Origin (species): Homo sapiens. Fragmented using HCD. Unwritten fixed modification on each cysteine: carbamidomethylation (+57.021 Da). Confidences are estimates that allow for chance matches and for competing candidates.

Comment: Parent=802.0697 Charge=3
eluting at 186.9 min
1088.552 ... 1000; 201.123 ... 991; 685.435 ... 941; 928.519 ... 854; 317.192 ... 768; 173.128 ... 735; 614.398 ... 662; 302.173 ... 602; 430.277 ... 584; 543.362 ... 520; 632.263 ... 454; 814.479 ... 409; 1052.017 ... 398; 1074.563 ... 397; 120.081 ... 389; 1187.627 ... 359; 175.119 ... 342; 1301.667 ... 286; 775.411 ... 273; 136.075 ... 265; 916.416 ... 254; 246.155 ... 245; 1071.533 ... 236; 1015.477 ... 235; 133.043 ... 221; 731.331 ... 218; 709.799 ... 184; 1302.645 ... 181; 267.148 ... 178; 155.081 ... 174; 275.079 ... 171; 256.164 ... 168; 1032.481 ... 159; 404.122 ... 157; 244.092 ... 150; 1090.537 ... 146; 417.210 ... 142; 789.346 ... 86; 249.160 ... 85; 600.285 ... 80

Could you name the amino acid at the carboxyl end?
Arginine (R)

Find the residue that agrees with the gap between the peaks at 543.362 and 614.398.
The interval measures 71.036 and matches alanine (A), residue mass 71.037.

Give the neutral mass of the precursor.
Taking the proton mass 1.00728 off the m/z and then multiplying by 3 gives 2403.187 Da.

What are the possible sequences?
1. SLTPGFSGADVANVCNEAALIAAR [confident]

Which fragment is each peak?
175.119 → y1
246.155 → y2
317.192 → y3
430.277 → y4
543.362 → y5
614.398 → y6
685.435 → y7
814.479 → y8
928.519 → y9
1088.552 → y10
1187.627 → y11
1301.667 → y12
1052.017 → y21²⁺
201.123 → b2
302.173 → b3
1071.533 → y10-NH3
173.128 → a2
155.081 → PG internal
244.092 → NE internal
256.164 → AAL internal
275.079 → CN internal
404.122 → CNE internal
120.081 → imm. F
133.043 → imm. C(cam)

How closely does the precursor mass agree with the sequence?
Expected m/z 802.0690; deviation +0.8 ppm.

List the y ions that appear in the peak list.
y1, y2, y3, y4, y5, y6, y7, y8, y9, y10, y11, y12 and y21.